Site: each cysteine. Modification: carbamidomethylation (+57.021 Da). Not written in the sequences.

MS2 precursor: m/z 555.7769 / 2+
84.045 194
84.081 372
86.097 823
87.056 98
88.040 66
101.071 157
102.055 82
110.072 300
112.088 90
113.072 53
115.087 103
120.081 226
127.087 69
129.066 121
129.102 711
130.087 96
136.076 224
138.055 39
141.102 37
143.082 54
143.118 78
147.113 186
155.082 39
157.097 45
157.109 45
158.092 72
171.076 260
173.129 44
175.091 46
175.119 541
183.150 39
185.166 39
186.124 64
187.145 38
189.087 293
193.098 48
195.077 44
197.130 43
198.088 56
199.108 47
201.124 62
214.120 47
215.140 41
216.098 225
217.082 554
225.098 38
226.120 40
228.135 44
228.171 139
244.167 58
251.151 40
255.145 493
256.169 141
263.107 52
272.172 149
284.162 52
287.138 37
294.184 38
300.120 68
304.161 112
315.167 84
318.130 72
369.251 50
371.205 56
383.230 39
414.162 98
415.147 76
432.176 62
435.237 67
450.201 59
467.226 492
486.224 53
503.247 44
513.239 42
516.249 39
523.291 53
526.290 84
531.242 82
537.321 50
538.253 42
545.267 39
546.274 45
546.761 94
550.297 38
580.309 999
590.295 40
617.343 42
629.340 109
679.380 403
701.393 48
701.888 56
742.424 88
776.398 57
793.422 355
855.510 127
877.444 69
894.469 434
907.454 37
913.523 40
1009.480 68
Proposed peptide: TDTNVLYER, 99%
Error: +3.5 ppm | Matched intensity: 53% | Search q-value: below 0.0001 | Protein match: Adenylate kinase isoenzyme 6 (AK6, Q9Y3D8) | Residues: 97-105
Ion assignments: 84.05 Imm-E-H2O, 86.10 Imm-L/I, 87.06 Imm-N, 88.04 Imm-D, 102.06 Imm-E, 112.09 Imm-R-NH3, 136.08 Imm-Y, 157.11 y1-H2O, 158.09 y1-NH3, 175.12 y1, 186.12 internal NV-CO, 189.09 a2, 198.09 internal TN-H2O, 214.12 internal NV, 216.10 internal TN, 217.08 b2, 287.14 y2-NH3, 300.12 b3-H2O, 304.16 y2, 315.17 internal TNV, 318.13 b3, 414.16 b4-H2O, 415.15 b4-NH3, 432.18 b4, 450.20 y3-NH3, 467.23 y3, 503.25 a5, 531.24 b5, 580.31 y4, 679.38 y5, 776.40 y6-NH3, 793.42 y6, 877.44 y7-NH3, 894.47 y7

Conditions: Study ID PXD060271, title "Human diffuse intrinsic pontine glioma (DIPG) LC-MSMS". The specimen is from Homo sapiens. Conditions of this sample: material: cells; extract: anti-Flag immunoprecipitation. Peptides were produced with trypsin as the protease. Tandem mass spectra were obtained on Q Exactive HF by means of HCD fragmentation.